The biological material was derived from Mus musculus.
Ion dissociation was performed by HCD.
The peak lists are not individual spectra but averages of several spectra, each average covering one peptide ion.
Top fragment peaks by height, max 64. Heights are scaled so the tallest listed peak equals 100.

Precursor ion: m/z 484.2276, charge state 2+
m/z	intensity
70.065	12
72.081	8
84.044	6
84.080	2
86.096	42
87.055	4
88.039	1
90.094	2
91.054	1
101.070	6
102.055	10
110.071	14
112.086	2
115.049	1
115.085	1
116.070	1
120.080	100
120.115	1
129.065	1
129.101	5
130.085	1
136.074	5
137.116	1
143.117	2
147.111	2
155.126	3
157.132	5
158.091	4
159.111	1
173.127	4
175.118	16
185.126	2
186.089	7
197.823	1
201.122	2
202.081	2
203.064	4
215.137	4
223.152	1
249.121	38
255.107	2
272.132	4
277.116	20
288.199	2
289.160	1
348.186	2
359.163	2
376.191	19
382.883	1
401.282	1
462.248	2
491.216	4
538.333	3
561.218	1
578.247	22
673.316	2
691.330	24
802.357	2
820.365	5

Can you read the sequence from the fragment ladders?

Precursor record: m/z 484.2276 | charge 2+ | neutral mass 966.441 Da.

For the y series, read from the C-terminus and start from water plus a proton (19.018):
y1 175.118: +156.100 = R
y2 289.160: +114.042 = N
y3 376.191: +87.031 = S
y4 491.216: +115.025 = D
y5 578.247: +87.031 = S
y6 691.330: +113.083 = L/I
y7 820.365: +129.035 = E
Beyond the last y ion, up to the whole peptide (MH+): 147.08 = F

This spectrum was matched to FEISDSNR, which has a computed mass of 966.441 Da. Caveat: nothing in these steps tells L from I.

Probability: 99%
Assignments: immonium F 120.08 | immonium L/I 86.10 | a2 249.12 | y6 691.33 | y5 578.25 | b2 277.12 | y3 376.19 | y1 175.12 | immonium E 102.06 | immonium E-18 84.04 | y7 820.37 | internal-IS-28 173.13 | immonium N 87.06 | y4 491.22 | y1-17 158.09 | y2-17 272.13 | internal-SD 203.06 | y3-17 359.16 | internal-IS 201.12 | y7-18 802.36 | immonium R-17 112.09 | y6-18 673.32 | internal-SN 202.08 | y5-17 561.22 | y2 289.16 | immonium D 88.04